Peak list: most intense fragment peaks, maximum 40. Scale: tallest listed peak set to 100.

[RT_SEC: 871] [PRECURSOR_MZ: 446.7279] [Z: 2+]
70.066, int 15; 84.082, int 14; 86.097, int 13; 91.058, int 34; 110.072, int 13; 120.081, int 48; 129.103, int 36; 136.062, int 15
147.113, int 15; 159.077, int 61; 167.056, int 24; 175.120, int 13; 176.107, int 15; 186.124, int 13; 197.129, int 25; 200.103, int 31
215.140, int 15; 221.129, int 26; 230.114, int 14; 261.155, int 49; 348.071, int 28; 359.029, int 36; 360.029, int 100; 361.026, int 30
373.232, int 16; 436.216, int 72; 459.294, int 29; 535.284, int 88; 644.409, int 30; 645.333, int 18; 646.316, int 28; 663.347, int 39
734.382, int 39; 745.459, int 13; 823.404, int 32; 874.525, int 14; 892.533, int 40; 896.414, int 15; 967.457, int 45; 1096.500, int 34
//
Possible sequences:
- SAAQVSSSR | 99%
Elemental formula: C34H61N13O15; Theoretical neutral mass: 891.4410 Da; Error: +0.3 ppm; Intensity explained: 30%; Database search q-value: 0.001; From protein: Probable E3 ubiquitin-protein ligase IRF2BPL (IRF2BPL, Q9H1B7); Position in protein: 2-10; Neutral mass: 891.441 Da; Order not shown by the fragments: S1-A2
Peak assignments: {"175.120": "y1", "436.216": "y4", "535.284": "y5", "663.347": "y6", "734.382": "y7", "159.077": "b2", "230.114": "b3", "645.333": "y6-H2O", "646.316": "y6-NH3"}

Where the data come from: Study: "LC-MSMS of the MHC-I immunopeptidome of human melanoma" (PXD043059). The sample was obtained from Homo sapiens. Conditions of this sample: extract: MHC class I immunoprecipitated peptides. These peptides were analyzed without prior protease digestion. The mass spectrometer used for acquisition was orbitrap.